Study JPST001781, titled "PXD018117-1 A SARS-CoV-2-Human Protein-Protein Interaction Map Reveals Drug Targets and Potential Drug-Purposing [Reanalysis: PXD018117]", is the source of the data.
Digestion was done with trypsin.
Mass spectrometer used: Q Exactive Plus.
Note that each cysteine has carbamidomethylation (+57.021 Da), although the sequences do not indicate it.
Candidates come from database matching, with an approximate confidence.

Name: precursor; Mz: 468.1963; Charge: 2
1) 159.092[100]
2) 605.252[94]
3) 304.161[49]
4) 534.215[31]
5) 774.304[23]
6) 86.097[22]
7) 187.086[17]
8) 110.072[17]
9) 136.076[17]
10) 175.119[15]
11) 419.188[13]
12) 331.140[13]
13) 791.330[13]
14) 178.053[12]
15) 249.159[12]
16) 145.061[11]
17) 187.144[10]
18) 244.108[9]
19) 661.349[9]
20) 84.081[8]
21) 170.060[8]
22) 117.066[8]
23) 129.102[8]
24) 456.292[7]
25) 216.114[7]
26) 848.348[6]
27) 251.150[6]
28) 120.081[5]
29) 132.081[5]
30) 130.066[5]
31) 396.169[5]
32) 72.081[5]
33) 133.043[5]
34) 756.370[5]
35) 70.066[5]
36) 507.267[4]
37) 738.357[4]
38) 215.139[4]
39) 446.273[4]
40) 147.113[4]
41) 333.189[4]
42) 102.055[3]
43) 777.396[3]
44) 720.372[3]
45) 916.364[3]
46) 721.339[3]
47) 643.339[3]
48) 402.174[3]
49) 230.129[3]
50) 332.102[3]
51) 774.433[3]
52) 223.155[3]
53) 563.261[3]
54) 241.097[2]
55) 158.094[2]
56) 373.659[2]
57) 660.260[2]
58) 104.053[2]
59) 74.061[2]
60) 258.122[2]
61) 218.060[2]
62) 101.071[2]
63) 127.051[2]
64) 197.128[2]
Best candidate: SGWADDER [0.99]
Formula: C38H54N12O16
Intensity explained: 62%
Precursor neutral mass: 934.378 Da
Order not fixed by the main ion series: none
Peak labels: 159.092 -> imm. W | 605.252 -> y5 | 304.161 -> y2 | 534.215 -> y4 | 774.304 -> y6-NH3 | 175.119 -> y1 | 419.188 -> y3 | 331.140 -> b3 | 791.330 -> y6 | 145.061 -> b2 | 244.108 -> internal GW | 117.066 -> a2 | 216.114 -> internal GW-CO | 848.348 -> y7 | 396.169 -> y6^2 | 102.055 -> imm. E | 402.174 -> b4 | 230.129 -> internal WA-CO | 158.094 -> y1-NH3 | 258.122 -> internal WA | 127.051 -> b2-H2O